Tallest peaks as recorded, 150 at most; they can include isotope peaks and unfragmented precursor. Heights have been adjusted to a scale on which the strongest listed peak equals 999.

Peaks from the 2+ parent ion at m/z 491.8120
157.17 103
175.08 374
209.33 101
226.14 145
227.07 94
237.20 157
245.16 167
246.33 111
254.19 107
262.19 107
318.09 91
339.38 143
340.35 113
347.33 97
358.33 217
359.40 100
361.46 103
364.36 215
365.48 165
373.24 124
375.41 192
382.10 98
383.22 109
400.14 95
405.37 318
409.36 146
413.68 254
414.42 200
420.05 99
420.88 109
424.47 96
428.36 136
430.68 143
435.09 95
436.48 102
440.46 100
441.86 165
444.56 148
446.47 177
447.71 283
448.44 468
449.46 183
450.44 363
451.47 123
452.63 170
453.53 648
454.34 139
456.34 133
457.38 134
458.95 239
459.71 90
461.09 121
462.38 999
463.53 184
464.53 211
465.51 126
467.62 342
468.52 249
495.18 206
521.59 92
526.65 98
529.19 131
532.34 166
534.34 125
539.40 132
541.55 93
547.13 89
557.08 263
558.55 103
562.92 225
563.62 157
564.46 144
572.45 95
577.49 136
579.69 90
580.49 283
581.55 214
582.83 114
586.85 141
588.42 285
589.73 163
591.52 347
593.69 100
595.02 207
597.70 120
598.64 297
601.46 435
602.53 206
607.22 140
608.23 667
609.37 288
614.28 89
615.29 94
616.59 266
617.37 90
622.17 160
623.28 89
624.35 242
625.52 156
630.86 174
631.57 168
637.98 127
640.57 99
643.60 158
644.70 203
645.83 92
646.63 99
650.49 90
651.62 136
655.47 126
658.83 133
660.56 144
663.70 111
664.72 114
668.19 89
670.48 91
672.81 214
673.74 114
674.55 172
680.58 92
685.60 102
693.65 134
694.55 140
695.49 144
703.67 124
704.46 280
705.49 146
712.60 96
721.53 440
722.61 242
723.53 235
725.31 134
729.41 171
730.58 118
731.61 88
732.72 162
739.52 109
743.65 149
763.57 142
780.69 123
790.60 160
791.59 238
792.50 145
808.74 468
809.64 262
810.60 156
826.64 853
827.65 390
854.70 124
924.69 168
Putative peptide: RPQLILSR
Confidence: firm
Also possible: -
Modifications: none; Molecular formula: C43H79N15O11; Calculated monoisotopic mass: 981.6083 Da; Precursor mass error: +1.1 ppm; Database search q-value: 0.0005; Protein: Polynucleotide 5'-hydroxyl-kinase NOL9 (NOL9, Q5SY16); Location: 24-31; Species: Homo sapiens; Termini: one end was not made by the enzyme
Matched peaks: y(1) 175.08, y(2) 262.19, y(3) 375.41, y(5) 601.46, y(6) 729.41, y(7) 826.64, b(2) 254.19, b(5) 608.23, b(6) 721.53, b(7) 808.74, b(2)-NH3 237.20, a(2) 226.14, y(5) M+1 602.53, b(5) M+1 609.37, b(6) M+1 722.61, b(7) M+1 809.64, y(7) M+1 827.65

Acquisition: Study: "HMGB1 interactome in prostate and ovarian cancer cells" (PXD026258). The sample was prepared from Homo sapiens. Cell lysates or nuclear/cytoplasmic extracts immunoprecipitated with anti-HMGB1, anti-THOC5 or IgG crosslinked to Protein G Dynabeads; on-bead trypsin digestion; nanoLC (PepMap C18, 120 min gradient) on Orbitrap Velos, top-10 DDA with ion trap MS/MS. Sample details: material: cancer cells. Proteins were digested with trypsin. Data were collected with CID fragmentation on LTQ Orbitrap Velos. Fragments were measured at unit resolution, so match them within 0.5 m/z.